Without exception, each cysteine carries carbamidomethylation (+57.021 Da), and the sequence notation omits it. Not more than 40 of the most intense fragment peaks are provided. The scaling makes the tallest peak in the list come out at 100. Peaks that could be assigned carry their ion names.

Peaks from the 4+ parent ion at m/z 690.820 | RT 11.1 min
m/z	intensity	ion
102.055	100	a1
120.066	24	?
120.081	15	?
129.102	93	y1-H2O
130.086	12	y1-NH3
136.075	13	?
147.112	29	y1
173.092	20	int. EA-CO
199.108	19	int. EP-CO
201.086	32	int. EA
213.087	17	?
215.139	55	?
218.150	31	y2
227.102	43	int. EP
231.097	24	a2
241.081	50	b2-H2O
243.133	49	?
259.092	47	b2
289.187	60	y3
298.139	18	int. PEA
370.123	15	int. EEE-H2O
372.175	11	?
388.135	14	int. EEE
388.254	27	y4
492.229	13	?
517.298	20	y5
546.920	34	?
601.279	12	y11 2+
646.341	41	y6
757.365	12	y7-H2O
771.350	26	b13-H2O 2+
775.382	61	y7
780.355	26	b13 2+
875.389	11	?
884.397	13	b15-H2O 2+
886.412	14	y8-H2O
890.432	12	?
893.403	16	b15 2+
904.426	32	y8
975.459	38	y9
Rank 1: EEKKEAAEEKEEEPEAEEEEVAAK (confidence 0.90)
Modified residues: none
Molecular formula: C114H182N28O51
Matched intensity: 79%
Backbone bonds with an ion: 11 of 23
Organism: Homo sapiens

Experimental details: The sample analysed here came from Homo sapiens. Recorded for this sample: run type: fraction series; material: post-mortem brain tissue; clinical group: dementia; fraction: ERLIC fraction 17. Peptides were generated by digestion with trypsin. Which fragmentation method? HCD.